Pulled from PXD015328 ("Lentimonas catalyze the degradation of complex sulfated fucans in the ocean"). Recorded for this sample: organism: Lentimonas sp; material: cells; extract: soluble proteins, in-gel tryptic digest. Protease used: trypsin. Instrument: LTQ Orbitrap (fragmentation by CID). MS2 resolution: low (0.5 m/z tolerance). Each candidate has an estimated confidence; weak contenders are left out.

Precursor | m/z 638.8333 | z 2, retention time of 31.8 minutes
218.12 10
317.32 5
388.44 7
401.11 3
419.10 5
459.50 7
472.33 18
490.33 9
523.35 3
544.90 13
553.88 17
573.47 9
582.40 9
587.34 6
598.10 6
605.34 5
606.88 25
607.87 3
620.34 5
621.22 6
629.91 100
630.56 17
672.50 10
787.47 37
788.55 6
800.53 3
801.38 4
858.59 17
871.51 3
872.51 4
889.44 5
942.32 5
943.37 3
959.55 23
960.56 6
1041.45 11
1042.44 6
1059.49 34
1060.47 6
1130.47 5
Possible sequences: {"LGM(+15.99)TADNVAAVAK": 0.99}
PTMs: oxidation on M3
Formula: C53H93N15O19S
Precursor error: +2.2 ppm
Matched intensity: 82%
Backbone bonds with an ion: 10 of 12
Observed mass: 1275.652 Da
Peptide ends: one end was not made by the enzyme
Order not shown by the fragments: N7-V8, A12-K13
Peak annotations:
m/z 218.12: y2
m/z 317.32: y3
m/z 388.44: y4
m/z 459.50: y5
m/z 472.33: b5-H2O
m/z 490.33: b5
m/z 544.90: y11-H2O 2+
m/z 553.88: y11 2+
m/z 573.47: y12-H2O 2+
m/z 582.40: y12 2+
m/z 587.34: b6-H2O
m/z 605.34: b6
m/z 629.91: prec-H2O 2+
m/z 672.50: y7
m/z 787.47: y8
m/z 788.55: y8 isotope
m/z 800.53: b8-H2O
m/z 801.38: b8-NH3
m/z 858.59: y9
m/z 871.51: b9-H2O
m/z 872.51: b9-NH3
m/z 889.44: b9
m/z 959.55: y10
m/z 960.56: b10
m/z 1041.45: b11-H2O
m/z 1042.44: b11-H2O isotope
m/z 1059.49: b11
m/z 1060.47: b11 isotope